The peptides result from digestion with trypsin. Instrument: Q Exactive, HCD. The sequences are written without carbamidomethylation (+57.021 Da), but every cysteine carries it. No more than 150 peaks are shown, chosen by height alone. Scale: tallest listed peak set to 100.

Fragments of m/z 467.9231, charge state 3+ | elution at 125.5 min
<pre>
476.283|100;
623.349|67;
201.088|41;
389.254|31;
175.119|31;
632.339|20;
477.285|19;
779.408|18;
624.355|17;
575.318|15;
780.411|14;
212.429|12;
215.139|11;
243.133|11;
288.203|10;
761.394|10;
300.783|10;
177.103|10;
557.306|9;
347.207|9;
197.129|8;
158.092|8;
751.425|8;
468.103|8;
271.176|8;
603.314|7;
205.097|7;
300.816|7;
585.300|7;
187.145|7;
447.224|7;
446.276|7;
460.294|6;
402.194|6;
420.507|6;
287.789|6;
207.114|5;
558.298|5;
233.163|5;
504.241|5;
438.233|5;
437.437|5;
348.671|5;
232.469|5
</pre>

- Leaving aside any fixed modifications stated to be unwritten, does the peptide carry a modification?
  Negative.

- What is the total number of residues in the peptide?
  A total of 12 residues.

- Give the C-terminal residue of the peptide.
  The residue is arginine (R).

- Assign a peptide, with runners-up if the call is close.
  1) KFALDGFFSTIR [99%]

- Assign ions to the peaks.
  476.283 y4, 623.349 y5, 389.254 y3, 175.119 y1, 632.339 b6, 477.285 y4+i, 779.408 b7, 624.355 y5+i, 575.318 b5, 780.411 b7+i, 215.139 internal-TI, 288.203 y2, 761.394 b7-H2O, 177.103 internal-GF-CO, 557.306 b5-H2O, 347.207 b3, 197.129 internal-TI-H2O, 158.092 y1-NH3, 271.176 y2-NH3, 205.097 internal-GF, 187.145 internal-TI-CO, 447.224 internal-FALD, 460.294 b4, 558.298 b5-NH3

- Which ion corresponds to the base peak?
  The peak at m/z 476.283 is y4: the last 4 residues (STIR), charge 1+.

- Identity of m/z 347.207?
  That's b3 at m/z 347.207, in other words the first 3 residues (KFA), charge 1+.

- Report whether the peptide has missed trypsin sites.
  1; cleavage was missed after K1.

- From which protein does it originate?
  11-beta-hydroxysteroid dehydrogenase 1 (Hsd11b1, P16232), residues 183 to 194 (shared; other genes: 1).